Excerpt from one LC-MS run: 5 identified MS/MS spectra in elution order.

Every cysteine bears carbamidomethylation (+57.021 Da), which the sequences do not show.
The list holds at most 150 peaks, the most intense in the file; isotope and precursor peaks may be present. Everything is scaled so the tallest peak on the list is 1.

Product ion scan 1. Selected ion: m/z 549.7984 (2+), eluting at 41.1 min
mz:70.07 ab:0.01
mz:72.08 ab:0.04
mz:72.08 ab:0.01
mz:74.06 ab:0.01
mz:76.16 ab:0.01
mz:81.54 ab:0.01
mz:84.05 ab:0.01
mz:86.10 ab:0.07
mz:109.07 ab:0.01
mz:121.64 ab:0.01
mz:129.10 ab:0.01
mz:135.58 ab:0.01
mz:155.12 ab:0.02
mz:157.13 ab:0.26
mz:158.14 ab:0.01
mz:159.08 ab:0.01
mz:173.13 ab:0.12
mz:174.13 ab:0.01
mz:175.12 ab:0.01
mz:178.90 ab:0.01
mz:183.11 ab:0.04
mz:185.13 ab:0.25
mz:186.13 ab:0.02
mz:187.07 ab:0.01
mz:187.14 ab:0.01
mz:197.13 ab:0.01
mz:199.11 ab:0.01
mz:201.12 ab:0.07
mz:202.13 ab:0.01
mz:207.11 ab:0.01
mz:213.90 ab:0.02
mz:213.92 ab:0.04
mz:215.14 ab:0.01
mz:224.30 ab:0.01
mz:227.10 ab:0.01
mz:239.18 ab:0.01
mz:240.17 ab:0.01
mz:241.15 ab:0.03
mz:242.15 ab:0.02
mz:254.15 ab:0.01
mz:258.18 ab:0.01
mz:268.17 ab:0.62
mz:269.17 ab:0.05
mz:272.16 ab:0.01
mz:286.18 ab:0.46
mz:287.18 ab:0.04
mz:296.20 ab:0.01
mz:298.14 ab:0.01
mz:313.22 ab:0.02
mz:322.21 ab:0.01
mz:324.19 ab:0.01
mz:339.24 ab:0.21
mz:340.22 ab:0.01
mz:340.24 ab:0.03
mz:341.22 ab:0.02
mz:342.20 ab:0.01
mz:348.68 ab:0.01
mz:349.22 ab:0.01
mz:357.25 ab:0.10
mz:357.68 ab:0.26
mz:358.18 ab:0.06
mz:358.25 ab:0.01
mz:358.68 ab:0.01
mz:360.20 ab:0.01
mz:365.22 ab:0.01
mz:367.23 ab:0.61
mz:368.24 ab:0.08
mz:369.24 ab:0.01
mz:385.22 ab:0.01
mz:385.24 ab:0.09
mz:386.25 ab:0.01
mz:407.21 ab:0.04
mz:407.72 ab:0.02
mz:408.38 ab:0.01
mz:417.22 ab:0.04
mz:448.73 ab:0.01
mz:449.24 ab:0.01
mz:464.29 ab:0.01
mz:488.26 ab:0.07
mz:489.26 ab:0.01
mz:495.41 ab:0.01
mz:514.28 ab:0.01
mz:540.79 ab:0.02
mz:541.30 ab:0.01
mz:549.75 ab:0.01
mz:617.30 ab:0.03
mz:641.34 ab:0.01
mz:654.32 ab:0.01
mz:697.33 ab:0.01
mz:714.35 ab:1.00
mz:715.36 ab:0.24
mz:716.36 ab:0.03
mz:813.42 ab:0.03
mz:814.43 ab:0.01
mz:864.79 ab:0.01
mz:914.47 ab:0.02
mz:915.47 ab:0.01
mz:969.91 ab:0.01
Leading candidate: ALTVPEAGGQR (99%)
Theoretical neutral mass: 1097.5829 Da
Error: -0.6 ppm
Peak labels:
- Imm-P, 70.07
- Imm-V, 72.08
- Imm-T, 74.06
- Imm-E-H2O, 84.05
- Imm-L/I, 86.10
- a2, 157.13
- a2 13C, 158.14
- internal TV-CO, 173.13
- internal TV-CO 13C, 174.13
- y1, 175.12
- internal TV-H2O, 183.11
- b2, 185.13
- b2 13C, 186.13
- internal LT-CO, 187.14
- internal VP, 197.13
- internal PE-CO, 199.11
- internal TV, 201.12
- internal TV 13C, 202.13
- internal LT, 215.14
- internal PE, 227.10
- a3, 258.18
- b3-H2O, 268.17
- b3-H2O 13C, 269.17
- b3, 286.18
- b3 13C, 287.18
- internal PEA, 298.14
- y7-H2O²⁺, 348.68
- a4, 357.25
- y7²⁺, 357.68
- y7²⁺ 13C, 358.18
- a4 13C, 358.25
- y7²⁺ 13C2, 358.68
- y3, 360.20
- b4-H2O, 367.23
- b4-H2O 13C, 368.24
- b4-H2O 13C2, 369.24
- b4, 385.24
- b4 13C, 386.25
- y8²⁺, 407.21
- y8²⁺ 13C, 407.72
- y4, 417.22
- y9-H2O²⁺, 448.73
- y9-H2O²⁺ 13C, 449.24
- b5-H2O, 464.29
- y5, 488.26
- y5 13C, 489.26
- y10²⁺, 514.28
- precursor-H2O²⁺, 540.79
- precursor-H2O²⁺ 13C, 541.30
- y6, 617.30
- y7-NH3, 697.33
- y7, 714.35
- y7 13C, 715.36
- y7 13C2, 716.36
- y8, 813.42
- y8 13C, 814.43
- y9, 914.47
- y9 13C, 915.47

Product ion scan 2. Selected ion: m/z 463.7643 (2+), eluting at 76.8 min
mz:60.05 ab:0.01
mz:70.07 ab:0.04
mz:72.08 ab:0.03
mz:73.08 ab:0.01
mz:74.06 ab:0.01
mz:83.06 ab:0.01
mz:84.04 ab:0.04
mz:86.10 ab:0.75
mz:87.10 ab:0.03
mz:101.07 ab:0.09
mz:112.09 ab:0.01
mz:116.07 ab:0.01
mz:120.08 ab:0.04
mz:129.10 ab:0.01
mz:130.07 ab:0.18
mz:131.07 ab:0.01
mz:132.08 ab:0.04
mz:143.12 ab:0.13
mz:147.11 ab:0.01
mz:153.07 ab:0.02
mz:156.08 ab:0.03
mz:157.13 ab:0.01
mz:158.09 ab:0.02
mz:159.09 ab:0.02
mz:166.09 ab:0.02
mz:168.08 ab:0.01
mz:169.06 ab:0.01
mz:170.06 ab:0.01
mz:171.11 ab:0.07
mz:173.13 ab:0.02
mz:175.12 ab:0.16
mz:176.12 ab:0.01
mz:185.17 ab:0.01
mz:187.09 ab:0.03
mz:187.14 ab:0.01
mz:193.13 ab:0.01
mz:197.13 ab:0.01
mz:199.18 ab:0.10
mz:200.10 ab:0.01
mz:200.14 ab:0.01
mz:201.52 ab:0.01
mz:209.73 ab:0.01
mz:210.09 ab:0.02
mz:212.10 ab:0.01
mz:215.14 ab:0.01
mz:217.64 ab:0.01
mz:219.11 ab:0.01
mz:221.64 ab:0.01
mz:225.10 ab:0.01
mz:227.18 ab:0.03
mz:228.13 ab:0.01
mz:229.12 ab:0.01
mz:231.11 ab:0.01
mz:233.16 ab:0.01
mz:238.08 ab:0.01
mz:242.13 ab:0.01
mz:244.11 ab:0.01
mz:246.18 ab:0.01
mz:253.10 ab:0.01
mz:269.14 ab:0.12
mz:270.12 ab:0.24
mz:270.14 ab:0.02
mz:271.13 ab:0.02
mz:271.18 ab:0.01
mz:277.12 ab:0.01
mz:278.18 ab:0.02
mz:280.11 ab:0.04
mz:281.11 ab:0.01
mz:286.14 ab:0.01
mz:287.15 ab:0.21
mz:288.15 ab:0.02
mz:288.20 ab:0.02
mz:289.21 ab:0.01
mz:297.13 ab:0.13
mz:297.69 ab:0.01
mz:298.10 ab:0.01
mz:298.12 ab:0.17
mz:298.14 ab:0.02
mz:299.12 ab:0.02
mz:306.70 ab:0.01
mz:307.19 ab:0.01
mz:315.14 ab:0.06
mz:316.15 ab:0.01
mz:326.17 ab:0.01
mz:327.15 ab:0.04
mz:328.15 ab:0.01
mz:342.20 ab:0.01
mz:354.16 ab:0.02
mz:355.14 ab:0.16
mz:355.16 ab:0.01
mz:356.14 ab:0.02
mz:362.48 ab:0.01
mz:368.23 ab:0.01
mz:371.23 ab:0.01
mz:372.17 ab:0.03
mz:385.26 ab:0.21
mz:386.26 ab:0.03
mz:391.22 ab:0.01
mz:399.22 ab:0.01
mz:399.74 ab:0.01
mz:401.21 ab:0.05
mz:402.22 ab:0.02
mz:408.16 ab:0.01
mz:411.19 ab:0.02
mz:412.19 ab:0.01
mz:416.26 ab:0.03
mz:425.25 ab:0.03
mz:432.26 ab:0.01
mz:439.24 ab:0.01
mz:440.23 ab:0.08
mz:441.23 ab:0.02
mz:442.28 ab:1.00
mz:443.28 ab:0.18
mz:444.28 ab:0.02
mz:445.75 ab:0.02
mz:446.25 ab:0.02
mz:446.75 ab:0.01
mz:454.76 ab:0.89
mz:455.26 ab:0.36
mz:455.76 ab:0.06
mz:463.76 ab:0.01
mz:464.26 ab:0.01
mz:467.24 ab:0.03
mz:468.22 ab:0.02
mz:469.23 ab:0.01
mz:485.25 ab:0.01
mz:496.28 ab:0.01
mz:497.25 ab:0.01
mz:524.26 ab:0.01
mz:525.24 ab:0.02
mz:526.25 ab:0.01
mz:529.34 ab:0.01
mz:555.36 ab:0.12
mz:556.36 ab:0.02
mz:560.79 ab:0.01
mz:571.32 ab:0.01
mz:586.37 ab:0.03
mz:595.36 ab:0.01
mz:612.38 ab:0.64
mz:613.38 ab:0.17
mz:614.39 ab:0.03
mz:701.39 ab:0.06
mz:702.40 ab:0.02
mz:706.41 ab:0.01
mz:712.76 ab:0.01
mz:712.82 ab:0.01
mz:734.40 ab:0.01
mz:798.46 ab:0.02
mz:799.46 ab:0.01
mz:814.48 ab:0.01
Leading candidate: QWGLGPLR (99%)
Theoretical neutral mass: 925.5134 Da
Error: +0.7 ppm
Peak labels:
- Imm-P, 70.07
- Imm-Q-NH3, 84.04
- Imm-L/I, 86.10
- Imm-L/I 13C, 87.10
- a1, 101.07
- Imm-R-NH3, 112.09
- internal GL-CO, 143.12
- y1-NH3, 158.09
- Imm-W, 159.09
- internal GL, 171.11
- y1, 175.12
- y1 13C, 176.12
- y4²⁺, 221.64
- internal GLG, 228.13
- internal WG, 244.11
- y2-NH3, 271.18
- y5²⁺, 278.18
- a2, 287.15
- a2 13C, 288.15
- y2, 288.20
- y2 13C, 289.21
- b2-H2O, 297.13
- b2-NH3, 298.12
- b2-NH3 13C, 299.12
- y6²⁺, 306.70
- b2, 315.14
- b2 13C, 316.15
- b3-H2O, 354.16
- b3-NH3, 355.14
- b3-H2O 13C, 355.16
- b3-NH3 13C, 356.14
- y3-NH3, 368.23
- b3, 372.17
- y3, 385.26
- y3 13C, 386.26
- y7-NH3²⁺, 391.22
- y7²⁺, 399.74
- y4-NH3, 425.25
- y4, 442.28
- y4 13C, 443.28
- y4 13C2, 444.28
- precursor-H2O²⁺, 454.76
- precursor-H2O²⁺ 13C, 455.26
- precursor-H2O²⁺ 13C2, 455.76
- precursor²⁺, 463.76
- precursor²⁺ 13C, 464.26
- b4-H2O, 467.24
- b4-NH3, 468.22
- b4-NH3 13C, 469.23
- b4, 485.25
- b5-H2O, 524.26
- b5-NH3, 525.24
- b5-NH3 13C, 526.25
- y5, 555.36
- y5 13C, 556.36
- y6-NH3, 595.36
- y6, 612.38
- y6 13C, 613.38
- y6 13C2, 614.39
- b7-H2O, 734.40
- y7, 798.46
- y7 13C, 799.46

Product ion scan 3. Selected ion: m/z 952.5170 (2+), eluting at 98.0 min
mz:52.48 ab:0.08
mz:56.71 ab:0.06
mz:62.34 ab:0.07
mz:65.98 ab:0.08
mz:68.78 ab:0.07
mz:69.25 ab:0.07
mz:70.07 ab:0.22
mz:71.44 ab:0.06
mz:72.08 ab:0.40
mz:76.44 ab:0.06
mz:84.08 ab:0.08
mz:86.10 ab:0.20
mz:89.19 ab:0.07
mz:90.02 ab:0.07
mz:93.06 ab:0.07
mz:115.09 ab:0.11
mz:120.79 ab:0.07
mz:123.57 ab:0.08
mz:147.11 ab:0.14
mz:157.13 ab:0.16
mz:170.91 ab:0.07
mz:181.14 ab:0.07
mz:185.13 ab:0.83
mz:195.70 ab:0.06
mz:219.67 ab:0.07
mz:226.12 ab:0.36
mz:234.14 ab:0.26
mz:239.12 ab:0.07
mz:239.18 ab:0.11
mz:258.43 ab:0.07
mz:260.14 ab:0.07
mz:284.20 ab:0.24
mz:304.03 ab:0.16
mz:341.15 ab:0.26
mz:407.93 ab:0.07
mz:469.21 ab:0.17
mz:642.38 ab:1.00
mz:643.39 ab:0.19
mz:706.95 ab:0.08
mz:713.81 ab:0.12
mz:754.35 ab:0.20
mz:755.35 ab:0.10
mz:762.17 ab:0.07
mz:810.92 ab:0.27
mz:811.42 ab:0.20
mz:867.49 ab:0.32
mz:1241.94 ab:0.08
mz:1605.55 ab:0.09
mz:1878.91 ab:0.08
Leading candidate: ALVPQDQWVPQPPTISK (90%)
Theoretical neutral mass: 1903.0203 Da
Error: -0.5 ppm
Peak labels:
- Imm-P, 70.07
- Imm-V, 72.08
- Imm-K-NH3, 84.08
- Imm-L/I, 86.10
- y1, 147.11
- a2, 157.13
- b2, 185.13
- internal PQ, 226.12
- y2, 234.14
- b3, 284.20
- internal PQD, 341.15
- internal PQDQ, 469.21
- y6, 642.38
- y6 13C, 643.39
- internal PQDQWV, 754.35
- internal PQDQWV 13C, 755.35
- y14²⁺, 810.92
- y14²⁺ 13C, 811.42
- y8, 867.49

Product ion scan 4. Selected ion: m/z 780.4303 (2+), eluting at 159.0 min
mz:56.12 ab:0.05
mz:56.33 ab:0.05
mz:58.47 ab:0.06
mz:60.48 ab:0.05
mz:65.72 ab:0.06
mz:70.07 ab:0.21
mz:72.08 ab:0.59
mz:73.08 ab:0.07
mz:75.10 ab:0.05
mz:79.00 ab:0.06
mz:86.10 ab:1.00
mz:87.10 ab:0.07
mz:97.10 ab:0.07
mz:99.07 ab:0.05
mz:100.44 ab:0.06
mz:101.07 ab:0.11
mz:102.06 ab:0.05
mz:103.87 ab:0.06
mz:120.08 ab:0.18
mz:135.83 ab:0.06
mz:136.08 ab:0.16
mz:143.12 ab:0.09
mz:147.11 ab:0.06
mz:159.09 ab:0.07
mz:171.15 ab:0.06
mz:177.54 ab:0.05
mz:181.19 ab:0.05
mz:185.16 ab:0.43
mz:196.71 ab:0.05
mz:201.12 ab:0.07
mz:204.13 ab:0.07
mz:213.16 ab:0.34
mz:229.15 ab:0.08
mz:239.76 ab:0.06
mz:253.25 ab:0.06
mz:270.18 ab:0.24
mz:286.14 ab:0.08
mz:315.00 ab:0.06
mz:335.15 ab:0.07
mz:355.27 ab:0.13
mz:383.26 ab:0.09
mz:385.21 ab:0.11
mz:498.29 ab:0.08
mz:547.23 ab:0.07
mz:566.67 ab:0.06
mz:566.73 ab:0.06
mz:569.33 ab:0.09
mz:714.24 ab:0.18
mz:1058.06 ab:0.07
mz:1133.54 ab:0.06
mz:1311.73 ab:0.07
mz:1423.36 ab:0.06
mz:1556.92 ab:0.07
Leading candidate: IVGLDLAPIFADMGK (90%)
Theoretical neutral mass: 1558.8429 Da
Error: +2.0 ppm
Peak labels:
- Imm-P, 70.07
- Imm-V, 72.08
- Imm-V 13C, 73.08
- Imm-L/I, 86.10
- Imm-L/I 13C, 87.10
- Imm-F, 120.08
- y1, 147.11
- a2, 185.16
- y2, 204.13
- b2, 213.16
- b3, 270.18
- internal GLD, 286.14
- a4, 355.27
- b4, 383.26
- internal VGLD, 385.21
- b5, 498.29

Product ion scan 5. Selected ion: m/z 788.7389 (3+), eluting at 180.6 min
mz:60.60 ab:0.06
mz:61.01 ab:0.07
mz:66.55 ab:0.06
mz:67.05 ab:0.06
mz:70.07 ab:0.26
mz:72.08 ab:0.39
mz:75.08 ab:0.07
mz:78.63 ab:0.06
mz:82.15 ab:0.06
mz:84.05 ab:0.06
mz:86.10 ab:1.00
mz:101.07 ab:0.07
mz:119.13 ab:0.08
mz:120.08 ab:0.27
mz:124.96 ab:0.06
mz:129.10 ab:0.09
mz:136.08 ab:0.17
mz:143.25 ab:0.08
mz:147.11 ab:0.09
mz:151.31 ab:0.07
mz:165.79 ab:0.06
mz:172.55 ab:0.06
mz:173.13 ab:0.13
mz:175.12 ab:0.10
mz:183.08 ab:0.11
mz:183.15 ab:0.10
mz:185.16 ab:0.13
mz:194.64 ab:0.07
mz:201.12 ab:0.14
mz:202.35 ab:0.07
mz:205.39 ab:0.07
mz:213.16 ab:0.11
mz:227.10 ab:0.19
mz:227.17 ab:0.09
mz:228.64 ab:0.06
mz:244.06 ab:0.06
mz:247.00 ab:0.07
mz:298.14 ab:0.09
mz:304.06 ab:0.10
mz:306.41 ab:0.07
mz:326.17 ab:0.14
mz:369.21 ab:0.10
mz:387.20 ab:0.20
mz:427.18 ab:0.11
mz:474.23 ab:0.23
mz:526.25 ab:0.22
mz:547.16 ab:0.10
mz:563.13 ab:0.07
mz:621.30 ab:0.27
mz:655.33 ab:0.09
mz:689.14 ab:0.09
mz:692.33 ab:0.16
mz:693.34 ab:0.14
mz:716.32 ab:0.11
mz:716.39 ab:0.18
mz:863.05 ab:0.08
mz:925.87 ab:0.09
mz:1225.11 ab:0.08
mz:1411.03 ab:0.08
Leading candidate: (+42.01)-SAPEVFQLSFGPLTGVAFSPDR (90%)
Theoretical neutral mass: 2363.1798 Da
Error: +6.4 ppm
Peak labels:
- Imm-P, 70.07
- Imm-V, 72.08
- Imm-E-H2O, 84.05
- Imm-L/I, 86.10
- Imm-Q, 101.07
- Imm-F, 120.08
- internal LS-CO, 173.13
- y1, 175.12
- b2-H2O, 183.08
- internal LS, 201.12
- internal PE, 227.10
- b3, 298.14
- internal PEV, 326.17
- internal GPLT, 369.21
- y3, 387.20
- b4, 427.18
- y4, 474.23
- b5, 526.25
- y5, 621.30
- y6, 692.33
- y6 13C, 693.34

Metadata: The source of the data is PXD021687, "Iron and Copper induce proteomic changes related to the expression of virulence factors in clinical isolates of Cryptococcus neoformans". The sample was obtained from Cryptococcus neoformans VNI. Cells were broken by bead beating in lysis buffer and the cytoplasmic extract was cleaned on a concentrator gel. Proteins were reduced, alkylated and digested in-gel with trypsin. Label-free nanoLC-MS/MS was run on an EASY-nLC1000 with a Q Exactive HF. Sample conditions: strain: clinical isolate 2807 (VNI); material: cytoplasmic protein extract of yeast cells; medium: minimal medium. Protein digestion was performed with trypsin. Spectra from Q Exactive HF.